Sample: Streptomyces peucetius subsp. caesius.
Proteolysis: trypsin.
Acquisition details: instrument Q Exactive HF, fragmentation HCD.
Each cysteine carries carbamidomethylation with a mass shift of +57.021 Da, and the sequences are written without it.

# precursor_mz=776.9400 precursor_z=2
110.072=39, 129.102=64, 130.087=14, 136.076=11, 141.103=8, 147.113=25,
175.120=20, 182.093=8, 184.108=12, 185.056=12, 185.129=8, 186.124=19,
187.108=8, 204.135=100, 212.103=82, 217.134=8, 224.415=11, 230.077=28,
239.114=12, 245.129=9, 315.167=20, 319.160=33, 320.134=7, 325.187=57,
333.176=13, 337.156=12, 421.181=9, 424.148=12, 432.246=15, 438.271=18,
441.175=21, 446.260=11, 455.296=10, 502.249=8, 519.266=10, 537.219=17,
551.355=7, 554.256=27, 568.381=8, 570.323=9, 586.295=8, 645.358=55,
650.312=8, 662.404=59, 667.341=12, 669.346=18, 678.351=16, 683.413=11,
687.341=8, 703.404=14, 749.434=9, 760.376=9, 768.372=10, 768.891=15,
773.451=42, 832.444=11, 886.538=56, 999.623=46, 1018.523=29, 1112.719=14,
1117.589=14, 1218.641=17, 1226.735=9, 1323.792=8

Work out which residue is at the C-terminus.
Lysine (K)

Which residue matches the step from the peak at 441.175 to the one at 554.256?
The interval measures 113.081 and matches leucine or isoleucine (L/I), residue mass 113.084.

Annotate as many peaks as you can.
y1: 147.113
y2: 204.135
y3: 319.160
y4: 432.246
y7: 645.358
y8: 773.451
y9: 886.538
y10: 999.623
y11: 1112.719
y12: 1226.735
y13: 1323.792
y13^2+: 662.404
b2: 230.077
b4: 441.175
b5: 554.256
b6: 667.341
y1-H2O: 129.102
y1-NH3: 130.087
y2-H2O: 186.124
y2-NH3: 187.108
y6-H2O: 570.323
b4-NH3: 424.148
b6-NH3: 650.312
internal NP-CO: 184.108
internal NP: 212.103
internal PNL: 325.187
internal PNLI: 438.271
internal PNLII: 551.355

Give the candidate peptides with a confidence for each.
DNPNLIIKGGVLDGK, secure, 99%